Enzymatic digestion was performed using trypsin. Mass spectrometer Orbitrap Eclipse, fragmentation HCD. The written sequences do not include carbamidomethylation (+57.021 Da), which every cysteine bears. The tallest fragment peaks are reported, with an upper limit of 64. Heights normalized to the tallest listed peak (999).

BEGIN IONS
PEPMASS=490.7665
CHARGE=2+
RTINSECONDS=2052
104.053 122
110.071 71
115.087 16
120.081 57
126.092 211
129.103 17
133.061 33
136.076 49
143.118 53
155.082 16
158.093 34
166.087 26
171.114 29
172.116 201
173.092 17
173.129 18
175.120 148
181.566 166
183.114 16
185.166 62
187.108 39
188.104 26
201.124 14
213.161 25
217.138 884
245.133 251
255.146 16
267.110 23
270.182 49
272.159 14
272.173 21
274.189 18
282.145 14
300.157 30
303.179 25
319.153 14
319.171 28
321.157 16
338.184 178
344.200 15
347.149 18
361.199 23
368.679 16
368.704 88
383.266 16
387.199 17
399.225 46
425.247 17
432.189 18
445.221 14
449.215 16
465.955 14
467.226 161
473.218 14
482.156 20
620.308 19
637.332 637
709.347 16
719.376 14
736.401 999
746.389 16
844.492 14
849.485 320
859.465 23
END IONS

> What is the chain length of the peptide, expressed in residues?
7 amino acid residues.

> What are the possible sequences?
#1 MLVK[Acetyl]EYR [99%]

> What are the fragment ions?
| m/z | ion |
|---|---|
| 104.053 | imm M |
| 126.092 | imm K(ac)-17 |
| 136.076 | imm Y |
| 143.118 | imm K(ac) |
| 158.093 | y1-17 |
| 175.120 | y1 |
| 185.166 | internal LV-28 |
| 213.161 | internal LV |
| 217.138 | a2 |
| 245.133 | b2 |
| 270.182 | internal VK[Acetyl] |
| 272.159 | internal K[Acetyl]E-28 |
| 282.145 | internal K[Acetyl]E-18 |
| 300.157 | internal K[Acetyl]E |
| 319.171 | y4^2 |
| 321.157 | y2-17 |
| 338.184 | y2 |
| 344.200 | b3 |
| 368.704 | y5^2 |
| 383.266 | internal LVK[Acetyl] |
| 399.225 | internal VK[Acetyl]E |
| 425.247 | y6^2 |
| 449.215 | y3-18 |
| 467.226 | y3 |
| 620.308 | y4-17 |
| 637.332 | y4 |
| 719.376 | y5-17 |
| 736.401 | y5 |
| 849.485 | y6 |

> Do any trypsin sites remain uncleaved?
Missed sites: 0.

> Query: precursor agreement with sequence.
m/z calculated: 490.7653. Resulting error: +2.4 ppm.